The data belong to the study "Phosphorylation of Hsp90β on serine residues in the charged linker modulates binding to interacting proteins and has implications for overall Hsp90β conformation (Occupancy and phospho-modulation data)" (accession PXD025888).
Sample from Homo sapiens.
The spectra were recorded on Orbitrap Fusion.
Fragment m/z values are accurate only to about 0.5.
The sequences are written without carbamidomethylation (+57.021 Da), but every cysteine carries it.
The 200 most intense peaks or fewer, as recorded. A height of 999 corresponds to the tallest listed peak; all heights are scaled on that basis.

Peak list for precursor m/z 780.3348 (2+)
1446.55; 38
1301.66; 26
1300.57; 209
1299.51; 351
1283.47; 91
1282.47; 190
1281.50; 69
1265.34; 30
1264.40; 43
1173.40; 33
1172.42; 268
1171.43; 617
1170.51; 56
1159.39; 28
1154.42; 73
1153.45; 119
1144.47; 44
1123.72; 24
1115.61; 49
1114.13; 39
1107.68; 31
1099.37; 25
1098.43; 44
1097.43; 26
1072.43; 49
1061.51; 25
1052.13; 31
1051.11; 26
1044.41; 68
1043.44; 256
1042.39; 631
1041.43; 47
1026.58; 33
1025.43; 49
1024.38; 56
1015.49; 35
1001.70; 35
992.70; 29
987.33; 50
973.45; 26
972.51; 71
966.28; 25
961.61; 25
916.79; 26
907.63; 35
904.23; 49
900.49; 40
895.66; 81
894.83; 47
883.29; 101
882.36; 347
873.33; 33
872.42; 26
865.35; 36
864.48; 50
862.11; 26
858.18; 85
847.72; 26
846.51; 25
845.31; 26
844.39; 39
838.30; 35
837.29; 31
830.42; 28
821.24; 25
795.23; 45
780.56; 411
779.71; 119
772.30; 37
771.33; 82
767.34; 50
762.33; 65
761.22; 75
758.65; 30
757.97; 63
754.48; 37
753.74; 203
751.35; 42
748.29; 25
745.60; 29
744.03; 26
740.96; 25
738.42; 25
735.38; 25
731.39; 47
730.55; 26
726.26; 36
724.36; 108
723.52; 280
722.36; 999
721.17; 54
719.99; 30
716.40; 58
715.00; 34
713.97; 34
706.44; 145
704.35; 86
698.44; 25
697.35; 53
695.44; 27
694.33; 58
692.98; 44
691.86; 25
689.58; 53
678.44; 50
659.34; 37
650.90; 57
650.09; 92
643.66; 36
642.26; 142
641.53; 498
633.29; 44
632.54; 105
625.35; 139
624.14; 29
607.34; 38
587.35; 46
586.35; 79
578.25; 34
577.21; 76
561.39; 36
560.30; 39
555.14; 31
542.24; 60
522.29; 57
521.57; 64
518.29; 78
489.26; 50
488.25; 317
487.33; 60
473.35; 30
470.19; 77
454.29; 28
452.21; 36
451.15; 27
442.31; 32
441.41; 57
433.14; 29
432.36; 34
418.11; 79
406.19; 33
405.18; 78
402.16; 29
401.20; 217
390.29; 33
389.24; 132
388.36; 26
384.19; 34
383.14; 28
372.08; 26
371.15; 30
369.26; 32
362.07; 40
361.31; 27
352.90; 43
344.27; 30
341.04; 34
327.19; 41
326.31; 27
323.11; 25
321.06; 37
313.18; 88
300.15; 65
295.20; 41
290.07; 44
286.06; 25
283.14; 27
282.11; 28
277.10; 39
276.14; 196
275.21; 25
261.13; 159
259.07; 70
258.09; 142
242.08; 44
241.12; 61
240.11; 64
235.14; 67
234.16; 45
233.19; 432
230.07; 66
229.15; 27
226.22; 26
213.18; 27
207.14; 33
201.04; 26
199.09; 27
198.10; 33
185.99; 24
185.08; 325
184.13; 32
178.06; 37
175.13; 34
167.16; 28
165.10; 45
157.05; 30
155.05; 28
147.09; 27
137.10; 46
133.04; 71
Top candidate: LFQECCPHSTDR(+10), 0.99
Elemental formula: C57[13C]6H96N16[15N]4O22S2; Protein match: Heterogeneous nuclear ribonucleoprotein K (HNRNPK, P61978); Measured neutral mass: 1558.655 Da; Residues whose order the peaks leave open: none
Assignments: 167.16 (y1-H2O) | 185.08 (y1) | 233.19 (a2) | 261.13 (b2) | 282.11 (y2-H2O) | 300.15 (y2) | 383.14 (y3-H2O) | 384.19 (y3-NH3) | 389.24 (b3) | 390.29 (b3 M+1) | 401.20 (y3) | 402.16 (y3 M+1) | 470.19 (y4-H2O) | 488.25 (y4) | 489.26 (y4 M+1) | 518.29 (b4) | 625.35 (y5) | 704.35 (y6-H2O) | 722.36 (y6) | 723.52 (y6 M+1) | 771.33 (precursor-H2O²⁺) | 838.30 (b6) | 882.36 (y7) | 883.29 (y7 M+1) | 1024.38 (y8-H2O) | 1042.39 (y8) | 1043.44 (y8 M+1) | 1072.43 (b8) | 1153.45 (y9-H2O) | 1159.39 (b9) | 1171.43 (y9) | 1172.42 (y9 M+1) | 1281.50 (y10-H2O) | 1282.47 (y10-NH3) | 1283.47 (y10-NH3 M+1) | 1299.51 (y10) | 1300.57 (y10 M+1) | 1446.55 (y11)